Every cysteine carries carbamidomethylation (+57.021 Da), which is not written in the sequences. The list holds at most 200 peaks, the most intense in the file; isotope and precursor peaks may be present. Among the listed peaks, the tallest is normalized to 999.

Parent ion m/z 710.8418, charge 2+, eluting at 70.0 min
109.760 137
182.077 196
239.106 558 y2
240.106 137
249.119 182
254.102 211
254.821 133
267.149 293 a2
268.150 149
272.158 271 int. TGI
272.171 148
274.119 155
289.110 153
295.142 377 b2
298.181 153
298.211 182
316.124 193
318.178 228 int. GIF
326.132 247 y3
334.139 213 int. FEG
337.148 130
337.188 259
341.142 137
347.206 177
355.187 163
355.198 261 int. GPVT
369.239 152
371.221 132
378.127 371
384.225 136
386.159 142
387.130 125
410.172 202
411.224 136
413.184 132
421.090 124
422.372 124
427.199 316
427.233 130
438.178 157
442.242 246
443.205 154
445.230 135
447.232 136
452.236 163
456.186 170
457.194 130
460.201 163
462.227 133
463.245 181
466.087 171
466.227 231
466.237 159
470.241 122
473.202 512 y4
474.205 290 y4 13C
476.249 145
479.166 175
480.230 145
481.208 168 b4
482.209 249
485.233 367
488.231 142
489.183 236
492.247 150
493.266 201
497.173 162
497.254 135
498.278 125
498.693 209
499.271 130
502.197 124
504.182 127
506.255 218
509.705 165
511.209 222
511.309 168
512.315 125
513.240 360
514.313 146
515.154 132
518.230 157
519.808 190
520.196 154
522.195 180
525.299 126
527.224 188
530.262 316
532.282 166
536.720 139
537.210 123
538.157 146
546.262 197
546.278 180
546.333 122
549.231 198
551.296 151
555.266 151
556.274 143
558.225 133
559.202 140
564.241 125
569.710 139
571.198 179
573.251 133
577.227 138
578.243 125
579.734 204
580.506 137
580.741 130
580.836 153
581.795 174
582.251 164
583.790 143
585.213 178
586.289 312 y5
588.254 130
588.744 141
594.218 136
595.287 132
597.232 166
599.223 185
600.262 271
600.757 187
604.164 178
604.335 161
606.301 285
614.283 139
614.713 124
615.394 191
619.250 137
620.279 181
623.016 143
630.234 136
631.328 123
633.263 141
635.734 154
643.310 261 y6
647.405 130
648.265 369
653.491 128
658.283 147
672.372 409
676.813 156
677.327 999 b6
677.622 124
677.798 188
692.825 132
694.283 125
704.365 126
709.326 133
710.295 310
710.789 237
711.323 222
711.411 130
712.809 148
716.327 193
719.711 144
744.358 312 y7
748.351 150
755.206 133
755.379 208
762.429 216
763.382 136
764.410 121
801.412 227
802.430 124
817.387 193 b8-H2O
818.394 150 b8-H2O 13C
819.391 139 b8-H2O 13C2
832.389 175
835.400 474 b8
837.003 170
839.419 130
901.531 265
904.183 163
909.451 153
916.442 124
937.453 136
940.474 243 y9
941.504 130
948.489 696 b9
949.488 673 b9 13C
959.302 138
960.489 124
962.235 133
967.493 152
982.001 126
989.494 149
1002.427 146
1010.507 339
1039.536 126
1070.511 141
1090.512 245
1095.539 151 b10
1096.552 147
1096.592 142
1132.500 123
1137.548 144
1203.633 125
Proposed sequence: FFEGPVTGIFSGY
Posterior probability: 99%
Not ruled out: n/a
Molecular formula: C70H93N13O19
Calculated mass: 1419.6711 Da
Error: -1.4 ppm
Intensity explained: 21%
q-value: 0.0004
Protein's organism: Homo sapiens
Observed mass: 1419.669 Da
Cleavage: one end was not made by the enzyme

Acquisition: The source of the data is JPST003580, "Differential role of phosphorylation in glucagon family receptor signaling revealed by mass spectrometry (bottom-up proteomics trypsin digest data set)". The sample was prepared from Homo sapiens. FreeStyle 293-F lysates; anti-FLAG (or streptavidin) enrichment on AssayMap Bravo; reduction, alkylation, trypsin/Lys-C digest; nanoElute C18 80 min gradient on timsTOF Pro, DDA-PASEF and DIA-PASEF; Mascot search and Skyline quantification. Peptides were produced with trypsin as the protease.